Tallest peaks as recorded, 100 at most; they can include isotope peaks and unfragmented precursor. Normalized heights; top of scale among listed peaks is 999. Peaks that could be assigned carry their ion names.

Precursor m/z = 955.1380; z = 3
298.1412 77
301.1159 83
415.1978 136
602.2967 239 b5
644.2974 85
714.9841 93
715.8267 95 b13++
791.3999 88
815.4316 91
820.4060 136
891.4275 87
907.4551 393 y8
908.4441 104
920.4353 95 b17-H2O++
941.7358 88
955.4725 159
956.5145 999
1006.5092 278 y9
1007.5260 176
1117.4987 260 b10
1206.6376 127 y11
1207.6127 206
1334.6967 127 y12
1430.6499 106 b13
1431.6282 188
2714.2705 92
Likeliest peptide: HSTIYPSSEDLEAVQSLVSTVEC(cam)ALK
Match confidence: 90%
Mods: carbamidomethylation on C23
Formula: C123H199N31O45S
Monoisotopic mass: 2862.3957 Da
Mass error: -1.2 ppm
Cleavages seen: 7 of 25
Organism: Danio rerio
Observed mass: 2862.392 Da

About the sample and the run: Species of origin: Danio rerio. Recorded for this sample: material: regenerating mandible tissue. For digestion, trypsin was used. Instrument = Q Exactive HF. Note that fragments of known charge are reported as if singly charged.